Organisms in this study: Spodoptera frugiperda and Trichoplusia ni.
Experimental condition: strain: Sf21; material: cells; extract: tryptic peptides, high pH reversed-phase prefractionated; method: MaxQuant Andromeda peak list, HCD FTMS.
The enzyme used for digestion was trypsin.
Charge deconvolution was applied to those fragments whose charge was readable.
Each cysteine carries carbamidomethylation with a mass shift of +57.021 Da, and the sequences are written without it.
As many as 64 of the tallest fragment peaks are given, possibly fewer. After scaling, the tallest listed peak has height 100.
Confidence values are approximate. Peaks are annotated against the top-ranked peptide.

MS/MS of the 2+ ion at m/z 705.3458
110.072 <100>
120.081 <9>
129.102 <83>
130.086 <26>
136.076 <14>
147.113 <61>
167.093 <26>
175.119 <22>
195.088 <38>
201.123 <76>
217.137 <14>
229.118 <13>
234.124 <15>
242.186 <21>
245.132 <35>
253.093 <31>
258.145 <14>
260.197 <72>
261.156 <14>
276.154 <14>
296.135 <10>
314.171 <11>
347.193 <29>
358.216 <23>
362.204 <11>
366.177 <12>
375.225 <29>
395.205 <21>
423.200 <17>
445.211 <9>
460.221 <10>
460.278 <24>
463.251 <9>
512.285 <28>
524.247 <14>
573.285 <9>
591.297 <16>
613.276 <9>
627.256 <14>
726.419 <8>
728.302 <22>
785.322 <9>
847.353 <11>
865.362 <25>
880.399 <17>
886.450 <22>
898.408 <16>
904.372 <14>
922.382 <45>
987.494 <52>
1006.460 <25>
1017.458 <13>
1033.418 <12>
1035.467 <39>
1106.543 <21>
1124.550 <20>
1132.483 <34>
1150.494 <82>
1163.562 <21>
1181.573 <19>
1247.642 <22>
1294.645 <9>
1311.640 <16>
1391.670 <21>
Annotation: 147.113 (y1+ +K), 260.197 (y2+ +L), 375.225 (y3+ +D), 512.285 (y4+ +H), 726.419 (y6+ +TL), 886.450 (y7+ +C), 987.494 (y8+ +T), 1124.550 (y9+ +H), 1181.573 (y10+ +G), 591.297 (y10++), 1294.645 (y11+ +I), 229.118 (b2+ +DI), 423.200 (b4+ +GH), 524.247 (b5+ +T), 785.322 (b7+ +CT), 898.408 (b8+ +L), 1035.467 (b9+ +H), 1150.494 (b10+ +D), 129.102 (y1-H2O+), 130.086 (y1-NH3+), 242.186 (y2-H2O+), 1106.543 (y9-H2O+), 1163.562 (y10-H2O+), 880.399 (b8-H2O+), 1017.458 (b9-H2O+), 1132.483 (b10-H2O+), 201.123 (a2+), 258.145 (a3+), 395.205 (a4+), 167.093 (internal-GH-CO), 195.088 (internal-GH), 253.093 (internal-HD), 296.135 (internal-GHT), 366.177 (internal-LHD), 110.072 (Imm-H)
Sequence: DIGHTCTLHDLK
Conf.: 99%
PTMs: only the fixed ones | Formula: C59H96N18O20S | Precursor mass error: +0.1 ppm | Intensity explained: 68% | Bond coverage: 11 of 11 | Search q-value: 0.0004